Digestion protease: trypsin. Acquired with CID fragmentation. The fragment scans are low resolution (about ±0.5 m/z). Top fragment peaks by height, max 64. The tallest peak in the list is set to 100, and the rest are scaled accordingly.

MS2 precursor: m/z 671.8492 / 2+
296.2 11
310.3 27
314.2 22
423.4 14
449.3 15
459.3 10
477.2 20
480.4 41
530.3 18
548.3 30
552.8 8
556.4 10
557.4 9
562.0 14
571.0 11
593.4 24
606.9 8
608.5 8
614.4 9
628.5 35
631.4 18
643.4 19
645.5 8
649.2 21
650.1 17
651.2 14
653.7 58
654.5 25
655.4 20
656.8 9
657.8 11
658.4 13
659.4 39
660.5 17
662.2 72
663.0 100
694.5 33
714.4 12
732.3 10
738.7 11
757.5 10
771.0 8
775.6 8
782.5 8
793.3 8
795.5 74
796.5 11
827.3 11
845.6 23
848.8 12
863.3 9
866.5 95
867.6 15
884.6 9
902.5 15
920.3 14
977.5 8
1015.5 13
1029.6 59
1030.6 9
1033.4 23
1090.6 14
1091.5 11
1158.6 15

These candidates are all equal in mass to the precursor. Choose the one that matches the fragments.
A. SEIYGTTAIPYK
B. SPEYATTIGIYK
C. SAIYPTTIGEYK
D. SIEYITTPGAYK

Best fit: B

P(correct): 99%
Ions assigned: 296.2 b3-H2O, 310.3 y2, 314.2 b3, 423.4 y3, 449.3 a4, 477.2 b4, 480.4 y4, 530.3 b5-H2O, 548.3 b5, 593.4 y5, 628.5 y11²⁺, 631.4 b6-H2O, 663.0 p-H2O²⁺, 694.5 y6, 795.5 y7, 796.5 y7 13C, 866.5 y8, 867.6 y8 13C, 902.5 b9-H2O, 1015.5 b10-H2O, 1029.6 y9, 1030.6 y9 13C, 1158.6 y10